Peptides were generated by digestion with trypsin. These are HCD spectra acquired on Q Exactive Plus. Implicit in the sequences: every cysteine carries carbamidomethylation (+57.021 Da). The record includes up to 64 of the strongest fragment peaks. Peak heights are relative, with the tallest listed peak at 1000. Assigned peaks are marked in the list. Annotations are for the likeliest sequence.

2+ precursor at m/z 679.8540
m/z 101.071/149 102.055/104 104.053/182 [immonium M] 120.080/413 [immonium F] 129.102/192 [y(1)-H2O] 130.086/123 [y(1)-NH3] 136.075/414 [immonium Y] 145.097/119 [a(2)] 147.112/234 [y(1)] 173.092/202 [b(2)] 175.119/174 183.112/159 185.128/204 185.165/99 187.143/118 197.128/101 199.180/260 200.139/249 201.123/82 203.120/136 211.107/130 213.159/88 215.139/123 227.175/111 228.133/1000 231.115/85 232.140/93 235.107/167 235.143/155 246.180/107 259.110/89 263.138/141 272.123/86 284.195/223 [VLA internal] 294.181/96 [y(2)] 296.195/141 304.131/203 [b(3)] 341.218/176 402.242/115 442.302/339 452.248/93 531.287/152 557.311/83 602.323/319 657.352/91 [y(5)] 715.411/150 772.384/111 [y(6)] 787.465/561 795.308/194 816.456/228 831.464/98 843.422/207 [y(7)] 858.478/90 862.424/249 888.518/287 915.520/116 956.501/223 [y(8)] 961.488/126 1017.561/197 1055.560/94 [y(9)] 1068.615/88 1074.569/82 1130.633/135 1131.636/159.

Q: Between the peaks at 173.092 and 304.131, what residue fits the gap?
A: The two peaks differ by 131.039; this matches methionine (M), residue mass 131.040.

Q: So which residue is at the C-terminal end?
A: K, that is, lysine.

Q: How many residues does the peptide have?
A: The peptide has 12 residues.

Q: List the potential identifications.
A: TAMVLAN(deam)SLYFK (prob. 98%)

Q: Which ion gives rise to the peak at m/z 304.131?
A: m/z 304.131 is identified as b(3), representing the first 3 residues (TAM), charge 1+.